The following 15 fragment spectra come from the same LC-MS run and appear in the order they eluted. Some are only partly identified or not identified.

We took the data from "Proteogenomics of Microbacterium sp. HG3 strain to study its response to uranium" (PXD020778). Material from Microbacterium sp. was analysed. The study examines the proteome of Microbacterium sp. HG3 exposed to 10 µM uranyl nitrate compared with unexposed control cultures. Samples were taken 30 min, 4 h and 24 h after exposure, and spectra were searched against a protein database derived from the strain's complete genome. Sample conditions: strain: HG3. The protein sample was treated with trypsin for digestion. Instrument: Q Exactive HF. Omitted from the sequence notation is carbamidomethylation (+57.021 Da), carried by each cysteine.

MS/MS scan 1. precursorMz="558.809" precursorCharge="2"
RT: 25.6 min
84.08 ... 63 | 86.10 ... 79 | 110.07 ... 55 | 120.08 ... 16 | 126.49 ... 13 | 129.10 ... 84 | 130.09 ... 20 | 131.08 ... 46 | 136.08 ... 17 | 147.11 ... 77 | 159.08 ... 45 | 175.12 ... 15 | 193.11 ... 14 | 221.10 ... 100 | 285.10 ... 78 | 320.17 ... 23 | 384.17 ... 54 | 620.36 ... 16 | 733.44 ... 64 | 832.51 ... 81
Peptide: M[Oxidation]HVLSVSSLK [90%]
Mods: oxidation on M1; Monoisotopic mass: 1115.6009 Da; Residues whose order the peaks leave open: M1-H2, S5-L9
Peak identities:
84.08 ... 63 (imm K-NH3) | 86.10 ... 79 (imm L/I) | 110.07 ... 55 (imm H) | 120.08 ... 16 (none) | 126.49 ... 13 (none) | 129.10 ... 84 (y(1)-H2O) | 130.09 ... 20 (y(1)-NH3) | 131.08 ... 46 (none) | 136.08 ... 17 (none) | 147.11 ... 77 (y(1)) | 159.08 ... 45 (none) | 175.12 ... 15 (none) | 193.11 ... 14 (none) | 221.10 ... 100 (b(2)-CH4SO) | 285.10 ... 78 (b(2)) | 320.17 ... 23 (b(3)-CH4SO) | 384.17 ... 54 (b(3)) | 620.36 ... 16 (y(6)) | 733.44 ... 64 (y(7)) | 832.51 ... 81 (y(8))

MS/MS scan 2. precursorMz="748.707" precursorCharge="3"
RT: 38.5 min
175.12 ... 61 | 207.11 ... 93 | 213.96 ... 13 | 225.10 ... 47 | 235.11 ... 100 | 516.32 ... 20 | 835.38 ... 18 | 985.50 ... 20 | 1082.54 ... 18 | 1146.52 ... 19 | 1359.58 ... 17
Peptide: AYVSHGGTVILSSHGM[Oxidation]DLVER [90%]
Mods: oxidation on M16; Monoisotopic mass: 2243.1005 Da; Residues whose order the peaks leave open: A1-Y2, V3-I10, S12-H14, G15-D17, L18-E20
Peak identities:
175.12 ... 61 (y(1)) | 207.11 ... 93 (a(2)) | 213.96 ... 13 (none) | 225.10 ... 47 (int SH) | 235.11 ... 100 (b(2)) | 516.32 ... 20 (y(4)) | 835.38 ... 18 (y(7)) | 985.50 ... 20 (b(10)) | 1082.54 ... 18 (none) | 1146.52 ... 19 (y(10)) | 1359.58 ... 17 (none)

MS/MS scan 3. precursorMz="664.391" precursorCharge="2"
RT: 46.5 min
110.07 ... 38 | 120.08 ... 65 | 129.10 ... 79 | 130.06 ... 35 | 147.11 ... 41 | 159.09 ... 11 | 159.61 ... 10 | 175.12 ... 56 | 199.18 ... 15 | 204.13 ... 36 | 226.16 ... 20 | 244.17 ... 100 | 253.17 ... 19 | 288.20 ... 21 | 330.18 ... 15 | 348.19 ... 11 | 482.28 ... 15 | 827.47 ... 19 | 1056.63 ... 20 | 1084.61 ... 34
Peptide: LRPDVVFVGTPK [90%]
Mods: none; Monoisotopic mass: 1326.7660 Da; Residues whose order the peaks leave open: L1-D4, V5-T10
Peak identities:
110.07 ... 38 (none) | 120.08 ... 65 (imm F) | 129.10 ... 79 (y(1)-H2O) | 130.06 ... 35 (none) | 147.11 ... 41 (y(1)) | 159.09 ... 11 (none) | 159.61 ... 10 (none) | 175.12 ... 56 (none) | 199.18 ... 15 (none) | 204.13 ... 36 (none) | 226.16 ... 20 (y(2)-H2O) | 244.17 ... 100 (y(2)) | 253.17 ... 19 (b(2)-NH3) | 288.20 ... 21 (none) | 330.18 ... 15 (none) | 348.19 ... 11 (none) | 482.28 ... 15 (b(4)) | 827.47 ... 19 (none) | 1056.63 ... 20 (none) | 1084.61 ... 34 (b(10))

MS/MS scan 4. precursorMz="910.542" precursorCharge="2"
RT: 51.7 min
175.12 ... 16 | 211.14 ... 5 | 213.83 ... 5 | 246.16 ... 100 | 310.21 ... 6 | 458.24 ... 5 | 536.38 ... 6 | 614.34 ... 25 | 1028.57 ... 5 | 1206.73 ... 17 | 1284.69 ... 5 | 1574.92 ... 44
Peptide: LPVILLVNKTDRPDAR [90%]
Mods: none; Monoisotopic mass: 1819.0680 Da; Residues whose order the peaks leave open: L1-P2, L6-D11, P13-D14
Peak identities:
175.12 ... 16 (y(1)) | 211.14 ... 5 (b(2)) | 213.83 ... 5 (none) | 246.16 ... 100 (y(2)) | 310.21 ... 6 (b(3)) | 458.24 ... 5 (y(4)) | 536.38 ... 6 (b(5)) | 614.34 ... 25 (y(5)) | 1028.57 ... 5 (none) | 1206.73 ... 17 (b(11)) | 1284.69 ... 5 (y(11)) | 1574.92 ... 44 (b(14))

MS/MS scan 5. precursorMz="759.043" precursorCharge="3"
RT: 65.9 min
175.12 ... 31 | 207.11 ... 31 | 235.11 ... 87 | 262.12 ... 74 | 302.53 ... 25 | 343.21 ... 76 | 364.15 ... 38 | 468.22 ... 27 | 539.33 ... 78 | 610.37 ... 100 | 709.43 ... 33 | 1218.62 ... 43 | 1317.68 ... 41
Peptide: GGFYAEYAVVDQEHVAPVPAR [90%]
Mods: none; Monoisotopic mass: 2274.1069 Da; Residues whose order the peaks leave open: G1-F3, Y4-V9, D11-H14, P17-V18, P19-A20
Peak identities:
175.12 ... 31 (y(1)) | 207.11 ... 31 (int YA-CO) | 235.11 ... 87 (int YA) | 262.12 ... 74 (b(3)) | 302.53 ... 25 (none) | 343.21 ... 76 (y(3)) | 364.15 ... 38 (int YAE) | 468.22 ... 27 (none) | 539.33 ... 78 (y(5)) | 610.37 ... 100 (y(6)) | 709.43 ... 33 (y(7)) | 1218.62 ... 43 (y(11)) | 1317.68 ... 41 (y(12))

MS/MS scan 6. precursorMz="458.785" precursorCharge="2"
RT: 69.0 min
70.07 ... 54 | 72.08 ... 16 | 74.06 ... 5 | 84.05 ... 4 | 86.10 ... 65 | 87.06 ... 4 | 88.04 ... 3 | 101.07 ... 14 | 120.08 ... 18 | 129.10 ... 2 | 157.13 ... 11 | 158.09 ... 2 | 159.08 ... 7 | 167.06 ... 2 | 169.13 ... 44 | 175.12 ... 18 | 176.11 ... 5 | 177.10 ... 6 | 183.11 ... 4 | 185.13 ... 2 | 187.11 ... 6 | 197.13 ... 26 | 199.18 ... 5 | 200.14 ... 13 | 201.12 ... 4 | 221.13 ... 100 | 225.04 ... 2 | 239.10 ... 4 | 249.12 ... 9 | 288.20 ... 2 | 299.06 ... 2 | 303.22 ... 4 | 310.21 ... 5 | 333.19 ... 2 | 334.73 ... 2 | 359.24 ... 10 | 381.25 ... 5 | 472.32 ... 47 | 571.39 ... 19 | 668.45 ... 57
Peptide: TFPVIALR [99%]
Mods: none; Monoisotopic mass: 915.5542 Da; Residues whose order the peaks leave open: T1-F2
Peak identities:
70.07 ... 54 (imm P) | 72.08 ... 16 (imm V) | 74.06 ... 5 (a(1)) | 84.05 ... 4 (none) | 86.10 ... 65 (imm L/I) | 87.06 ... 4 (none) | 88.04 ... 3 (none) | 101.07 ... 14 (none) | 120.08 ... 18 (imm F) | 129.10 ... 2 (none) | 157.13 ... 11 (int IA-CO) | 158.09 ... 2 (y(1)-NH3) | 159.08 ... 7 (none) | 167.06 ... 2 (none) | 169.13 ... 44 (int PV-CO) | 175.12 ... 18 (y(1)) | 176.11 ... 5 (none) | 177.10 ... 6 (none) | 183.11 ... 4 (none) | 185.13 ... 2 (int IA) | 187.11 ... 6 (none) | 197.13 ... 26 (int PV) | 199.18 ... 5 (none) | 200.14 ... 13 (none) | 201.12 ... 4 (none) | 221.13 ... 100 (a(2)) | 225.04 ... 2 (none) | 239.10 ... 4 (none) | 249.12 ... 9 (b(2)) | 288.20 ... 2 (y(2)) | 299.06 ... 2 (none) | 303.22 ... 4 (none) | 310.21 ... 5 (int PVI) | 333.19 ... 2 (none) | 334.73 ... 2 (y(6)²⁺) | 359.24 ... 10 (y(3)) | 381.25 ... 5 (int PVIA) | 472.32 ... 47 (y(4)) | 571.39 ... 19 (y(5)) | 668.45 ... 57 (y(6))

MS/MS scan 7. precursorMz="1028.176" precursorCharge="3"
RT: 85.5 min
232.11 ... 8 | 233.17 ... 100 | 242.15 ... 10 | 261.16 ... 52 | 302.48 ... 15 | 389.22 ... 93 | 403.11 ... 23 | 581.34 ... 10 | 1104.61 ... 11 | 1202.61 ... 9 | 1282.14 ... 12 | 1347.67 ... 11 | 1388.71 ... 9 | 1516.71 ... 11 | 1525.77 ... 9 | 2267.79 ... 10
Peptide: FLQMCAQDNMIVSRPSTPASYFHLLR [60%]
Peak identities:
232.11 ... 8 (none) | 233.17 ... 100 (a(2)) | 242.15 ... 10 (int LQ) | 261.16 ... 52 (b(2)) | 302.48 ... 15 (none) | 389.22 ... 93 (b(3)) | 403.11 ... 23 (none) | 581.34 ... 10 (none) | 1104.61 ... 11 (none) | 1202.61 ... 9 (none) | 1282.14 ... 12 (y(22)²⁺) | 1347.67 ... 11 (y(23)²⁺) | 1388.71 ... 9 (y(12)) | 1516.71 ... 11 (none) | 1525.77 ... 9 (none) | 2267.79 ... 10 (none)

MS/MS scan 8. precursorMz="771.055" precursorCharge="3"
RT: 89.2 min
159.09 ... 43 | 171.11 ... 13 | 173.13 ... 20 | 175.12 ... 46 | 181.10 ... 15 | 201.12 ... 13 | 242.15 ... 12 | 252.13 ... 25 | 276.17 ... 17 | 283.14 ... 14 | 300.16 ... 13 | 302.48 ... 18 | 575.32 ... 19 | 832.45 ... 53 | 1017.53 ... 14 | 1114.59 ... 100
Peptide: EELGLAEWPTAPGQGSLAVETR [90%]
Mods: none; Monoisotopic mass: 2310.1492 Da; Residues whose order the peaks leave open: E1-A11, G13-Q14, G15-L17, A18-E20
Peak identities:
159.09 ... 43 (imm W) | 171.11 ... 13 (int LG) | 173.13 ... 20 (int SL-CO) | 175.12 ... 46 (y(1)) | 181.10 ... 15 (none) | 201.12 ... 13 (int SL) | 242.15 ... 12 (none) | 252.13 ... 25 (none) | 276.17 ... 17 (y(2)) | 283.14 ... 14 (int PGQ) | 300.16 ... 13 (int ELG) | 302.48 ... 18 (none) | 575.32 ... 19 (y(5)) | 832.45 ... 53 (y(8)) | 1017.53 ... 14 (y(10)) | 1114.59 ... 100 (y(11))

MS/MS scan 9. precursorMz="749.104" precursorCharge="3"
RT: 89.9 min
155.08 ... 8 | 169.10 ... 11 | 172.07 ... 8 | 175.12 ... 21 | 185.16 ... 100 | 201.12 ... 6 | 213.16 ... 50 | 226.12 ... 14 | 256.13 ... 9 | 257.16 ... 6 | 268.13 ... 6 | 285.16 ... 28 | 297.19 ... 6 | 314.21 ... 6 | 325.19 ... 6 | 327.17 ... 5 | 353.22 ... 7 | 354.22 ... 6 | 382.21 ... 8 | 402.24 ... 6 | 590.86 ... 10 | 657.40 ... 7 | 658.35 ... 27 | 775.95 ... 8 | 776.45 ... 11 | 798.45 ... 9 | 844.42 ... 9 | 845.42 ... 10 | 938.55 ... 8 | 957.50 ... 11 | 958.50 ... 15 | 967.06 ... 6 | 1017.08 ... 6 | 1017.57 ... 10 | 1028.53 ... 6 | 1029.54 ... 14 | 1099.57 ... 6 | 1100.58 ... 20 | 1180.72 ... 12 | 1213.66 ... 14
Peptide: LVTGPAGVGVVDIRLPIGENIR [90%]
Mods: none; Monoisotopic mass: 2244.2954 Da; Residues whose order the peaks leave open: L1-V2, G4-V8, G9-D12, I13-L15, P16-E19, N20-I21
Peak identities:
155.08 ... 8 (int GP) | 169.10 ... 11 (int PA) | 172.07 ... 8 (none) | 175.12 ... 21 (y(1)) | 185.16 ... 100 (a(2)) | 201.12 ... 6 (int VT) | 213.16 ... 50 (b(2)) | 226.12 ... 14 (int GPA) | 256.13 ... 9 (int TGP) | 257.16 ... 6 (none) | 268.13 ... 6 (none) | 285.16 ... 28 (int AGVG) | 297.19 ... 6 (none) | 314.21 ... 6 (b(3)) | 325.19 ... 6 (int PAGV) | 327.17 ... 5 (int TGPA) | 353.22 ... 7 (b(4)-H2O) | 354.22 ... 6 (none) | 382.21 ... 8 (int PAGVG) | 402.24 ... 6 (y(3)) | 590.86 ... 10 (y(10)²⁺) | 657.40 ... 7 (none) | 658.35 ... 27 (none) | 775.95 ... 8 (y(14)²⁺) | 776.45 ... 11 (y(14)²⁺+i) | 798.45 ... 9 (y(7)) | 844.42 ... 9 (none) | 845.42 ... 10 (none) | 938.55 ... 8 (none) | 957.50 ... 11 (none) | 958.50 ... 15 (none) | 967.06 ... 6 (none) | 1017.08 ... 6 (y(20)²⁺) | 1017.57 ... 10 (y(20)²⁺+i) | 1028.53 ... 6 (none) | 1029.54 ... 14 (none) | 1099.57 ... 6 (none) | 1100.58 ... 20 (none) | 1180.72 ... 12 (y(10)) | 1213.66 ... 14 (none)

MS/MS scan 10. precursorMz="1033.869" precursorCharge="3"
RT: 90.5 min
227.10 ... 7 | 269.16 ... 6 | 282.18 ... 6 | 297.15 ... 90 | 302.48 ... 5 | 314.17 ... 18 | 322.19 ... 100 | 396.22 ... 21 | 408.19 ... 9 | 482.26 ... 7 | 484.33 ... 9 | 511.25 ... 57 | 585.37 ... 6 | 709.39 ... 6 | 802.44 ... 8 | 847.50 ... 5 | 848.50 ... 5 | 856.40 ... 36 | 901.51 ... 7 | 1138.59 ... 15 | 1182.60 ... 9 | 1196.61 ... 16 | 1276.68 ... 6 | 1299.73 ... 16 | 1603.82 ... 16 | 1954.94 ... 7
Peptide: LAEPAQVDPELLEQLRDAGVVPGAHGDFR [90%]
Mods: none; Monoisotopic mass: 3098.5785 Da; Residues whose order the peaks leave open: L1-E3, P4-A5, Q6-V7, P9-L12, E13-D17, A18-V21, P22-D27, F28-R29
Peak identities:
227.10 ... 7 (none) | 269.16 ... 6 (none) | 282.18 ... 6 (none) | 297.15 ... 90 (int PAQ) | 302.48 ... 5 (none) | 314.17 ... 18 (b(3)) | 322.19 ... 100 (y(2)) | 396.22 ... 21 (int PAQV) | 408.19 ... 9 (none) | 482.26 ... 7 (b(5)) | 484.33 ... 9 (none) | 511.25 ... 57 (int PAQVD) | 585.37 ... 6 (none) | 709.39 ... 6 (b(7)) | 802.44 ... 8 (none) | 847.50 ... 5 (none) | 848.50 ... 5 (none) | 856.40 ... 36 (y(8)) | 901.51 ... 7 (none) | 1138.59 ... 15 (y(21)²⁺) | 1182.60 ... 9 (y(12)) | 1196.61 ... 16 (none) | 1276.68 ... 6 (b(12)) | 1299.73 ... 16 (none) | 1603.82 ... 16 (none) | 1954.94 ... 7 (none)

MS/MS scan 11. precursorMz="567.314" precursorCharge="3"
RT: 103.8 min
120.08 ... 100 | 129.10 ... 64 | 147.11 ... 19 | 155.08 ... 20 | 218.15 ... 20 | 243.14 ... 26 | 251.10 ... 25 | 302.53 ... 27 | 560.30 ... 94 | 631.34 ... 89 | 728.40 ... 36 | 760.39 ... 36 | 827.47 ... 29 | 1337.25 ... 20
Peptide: [Gln->pyro-Glu]-QVFKELVLEAGADVAK [90%]
Mods: cyclisation to pyroglutamate on the N-terminus; Monoisotopic mass: 1698.9192 Da; Residues whose order the peaks leave open: Q1-L6, G11-V14
Peak identities:
120.08 ... 100 (imm F) | 129.10 ... 64 (y(1)-H2O) | 147.11 ... 19 (y(1)) | 155.08 ... 20 (none) | 218.15 ... 20 (y(2)) | 243.14 ... 26 (int EL) | 251.10 ... 25 (none) | 302.53 ... 27 (none) | 560.30 ... 94 (y(6)) | 631.34 ... 89 (y(7)) | 728.40 ... 36 (b(6)) | 760.39 ... 36 (y(8)) | 827.47 ... 29 (b(7)) | 1337.25 ... 20 (none)

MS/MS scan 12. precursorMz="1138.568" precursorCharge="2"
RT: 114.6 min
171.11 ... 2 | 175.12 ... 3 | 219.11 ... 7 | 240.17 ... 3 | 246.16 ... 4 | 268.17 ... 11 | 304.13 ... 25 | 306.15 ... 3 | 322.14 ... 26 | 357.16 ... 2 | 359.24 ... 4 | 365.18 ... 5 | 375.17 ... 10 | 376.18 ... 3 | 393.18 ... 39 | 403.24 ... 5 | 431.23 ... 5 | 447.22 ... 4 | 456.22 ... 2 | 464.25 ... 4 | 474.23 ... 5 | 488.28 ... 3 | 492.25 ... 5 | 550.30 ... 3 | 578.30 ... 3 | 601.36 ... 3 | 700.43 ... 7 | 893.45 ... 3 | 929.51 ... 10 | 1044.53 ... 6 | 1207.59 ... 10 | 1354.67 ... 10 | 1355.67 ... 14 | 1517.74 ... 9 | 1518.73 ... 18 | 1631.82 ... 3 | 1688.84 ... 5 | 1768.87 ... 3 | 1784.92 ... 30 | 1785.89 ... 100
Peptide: SSFAVPGLYFYDNDVIEIAR [99%]
Mods: none; Monoisotopic mass: 2275.1161 Da; Residues whose order the peaks leave open: S1-F3, P6-L8, N13-D14
Peak identities:
171.11 ... 2 (int AV) | 175.12 ... 3 (y(1)) | 219.11 ... 7 (int FA) | 240.17 ... 3 (none) | 246.16 ... 4 (y(2)) | 268.17 ... 11 (int AVP) | 304.13 ... 25 (b(3)-H2O) | 306.15 ... 3 (int SFA) | 322.14 ... 26 (b(3)) | 357.16 ... 2 (none) | 359.24 ... 4 (y(3)) | 365.18 ... 5 (a(4)) | 375.17 ... 10 (b(4)-H2O) | 376.18 ... 3 (none) | 393.18 ... 39 (b(4)) | 403.24 ... 5 (none) | 431.23 ... 5 (int PGLY) | 447.22 ... 4 (none) | 456.22 ... 2 (none) | 464.25 ... 4 (a(5)) | 474.23 ... 5 (b(5)-H2O) | 488.28 ... 3 (y(4)) | 492.25 ... 5 (b(5)) | 550.30 ... 3 (none) | 578.30 ... 3 (int PGLYF) | 601.36 ... 3 (y(5)) | 700.43 ... 7 (y(6)) | 893.45 ... 3 (none) | 929.51 ... 10 (y(8)) | 1044.53 ... 6 (y(9)) | 1207.59 ... 10 (y(10)) | 1354.67 ... 10 (y(11)) | 1355.67 ... 14 (y(11)+i) | 1517.74 ... 9 (y(12)) | 1518.73 ... 18 (none) | 1631.82 ... 3 (none) | 1688.84 ... 5 (none) | 1768.87 ... 3 (none) | 1784.92 ... 30 (none) | 1785.89 ... 100 (none)

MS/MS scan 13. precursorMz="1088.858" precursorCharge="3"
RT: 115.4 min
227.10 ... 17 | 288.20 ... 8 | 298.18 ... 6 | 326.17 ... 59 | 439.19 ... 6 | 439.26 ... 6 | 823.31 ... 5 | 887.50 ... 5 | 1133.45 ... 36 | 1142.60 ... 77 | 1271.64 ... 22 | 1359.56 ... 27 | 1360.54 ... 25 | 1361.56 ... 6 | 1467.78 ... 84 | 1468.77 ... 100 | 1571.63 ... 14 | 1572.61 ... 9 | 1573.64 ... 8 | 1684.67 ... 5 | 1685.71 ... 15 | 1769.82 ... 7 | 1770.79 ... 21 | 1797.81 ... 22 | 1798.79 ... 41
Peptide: SDADDYRYFPEPDLLPVEPSAELVEELR [90%]
Mods: none; Monoisotopic mass: 3263.5510 Da; Residues whose order the peaks leave open: S1-R7, Y8-F9, P10-E11, P12-D13, P16-V17, P19-A21, E22-E26, L27-R28
Peak identities:
227.10 ... 17 (int PE) | 288.20 ... 8 (y(2)) | 298.18 ... 6 (none) | 326.17 ... 59 (int PDL) | 439.19 ... 6 (int PEPD) | 439.26 ... 6 (int PDLL) | 823.31 ... 5 (b(7)) | 887.50 ... 5 (y(7)) | 1133.45 ... 36 (b(9)) | 1142.60 ... 77 (y(10)) | 1271.64 ... 22 (y(11)) | 1359.56 ... 27 (b(11)) | 1360.54 ... 25 (none) | 1361.56 ... 6 (none) | 1467.78 ... 84 (y(13)) | 1468.77 ... 100 (y(13)+i) | 1571.63 ... 14 (b(13)) | 1572.61 ... 9 (none) | 1573.64 ... 8 (none) | 1684.67 ... 5 (none) | 1685.71 ... 15 (none) | 1769.82 ... 7 (a(15)) | 1770.79 ... 21 (none) | 1797.81 ... 22 (b(15)) | 1798.79 ... 41 (none)

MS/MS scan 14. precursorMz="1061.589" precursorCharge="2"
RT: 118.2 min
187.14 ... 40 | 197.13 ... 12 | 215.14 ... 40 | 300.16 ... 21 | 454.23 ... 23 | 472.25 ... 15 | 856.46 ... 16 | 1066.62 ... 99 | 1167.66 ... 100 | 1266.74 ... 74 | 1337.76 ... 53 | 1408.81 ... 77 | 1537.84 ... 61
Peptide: TLADAIEAAVTPLGHLQVFR [90%]
Mods: none; Monoisotopic mass: 2121.1582 Da; Residues whose order the peaks leave open: T1-L2, A3-A5, P12-R20
Peak identities:
187.14 ... 40 (a(2)) | 197.13 ... 12 (b(2)-H2O) | 215.14 ... 40 (b(2)) | 300.16 ... 21 (int LAD) | 454.23 ... 23 (b(5)-H2O) | 472.25 ... 15 (b(5)) | 856.46 ... 16 (b(9)) | 1066.62 ... 99 (y(9)) | 1167.66 ... 100 (y(10)) | 1266.74 ... 74 (y(11)) | 1337.76 ... 53 (y(12)) | 1408.81 ... 77 (y(13)) | 1537.84 ... 61 (y(14))

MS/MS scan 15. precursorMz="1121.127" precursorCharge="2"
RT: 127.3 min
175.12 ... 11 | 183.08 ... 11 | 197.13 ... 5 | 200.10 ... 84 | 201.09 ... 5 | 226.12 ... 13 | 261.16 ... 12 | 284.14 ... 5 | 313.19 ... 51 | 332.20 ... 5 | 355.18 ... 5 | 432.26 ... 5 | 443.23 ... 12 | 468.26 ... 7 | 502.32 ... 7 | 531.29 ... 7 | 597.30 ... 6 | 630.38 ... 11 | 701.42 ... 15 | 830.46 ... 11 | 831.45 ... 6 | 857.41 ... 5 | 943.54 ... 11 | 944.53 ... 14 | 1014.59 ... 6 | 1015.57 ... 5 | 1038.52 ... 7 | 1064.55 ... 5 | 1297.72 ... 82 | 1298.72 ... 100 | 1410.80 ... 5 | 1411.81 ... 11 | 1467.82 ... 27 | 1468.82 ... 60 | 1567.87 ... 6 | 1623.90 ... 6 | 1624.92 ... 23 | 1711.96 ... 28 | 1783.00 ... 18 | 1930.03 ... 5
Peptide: AQLFASGVGLPWALEAQELLK [90%]
Mods: none; Monoisotopic mass: 2240.2205 Da; Residues whose order the peaks leave open: A1-Q2, F4-A5, G7-V8, P11-W12, E18-K21
Peak identities:
175.12 ... 11 (none) | 183.08 ... 11 (b(2)-NH3) | 197.13 ... 5 (none) | 200.10 ... 84 (b(2)) | 201.09 ... 5 (int EA) | 226.12 ... 13 (none) | 261.16 ... 12 (int LF) | 284.14 ... 5 (int PW) | 313.19 ... 51 (b(3)) | 332.20 ... 5 (int LFA) | 355.18 ... 5 (int PWA) | 432.26 ... 5 (none) | 443.23 ... 12 (b(4)-NH3) | 468.26 ... 7 (int LPWA) | 502.32 ... 7 (y(4)) | 531.29 ... 7 (b(5)) | 597.30 ... 6 (int PWALE) | 630.38 ... 11 (y(5)) | 701.42 ... 15 (y(6)) | 830.46 ... 11 (y(7)) | 831.45 ... 6 (b(9)) | 857.41 ... 5 (none) | 943.54 ... 11 (y(8)) | 944.53 ... 14 (b(10)) | 1014.59 ... 6 (y(9)) | 1015.57 ... 5 (none) | 1038.52 ... 7 (none) | 1064.55 ... 5 (none) | 1297.72 ... 82 (y(11)) | 1298.72 ... 100 (y(11)+i) | 1410.80 ... 5 (y(12)) | 1411.81 ... 11 (none) | 1467.82 ... 27 (y(13)) | 1468.82 ... 60 (none) | 1567.87 ... 6 (none) | 1623.90 ... 6 (y(15)) | 1624.92 ... 23 (none) | 1711.96 ... 28 (none) | 1783.00 ... 18 (none) | 1930.03 ... 5 (none)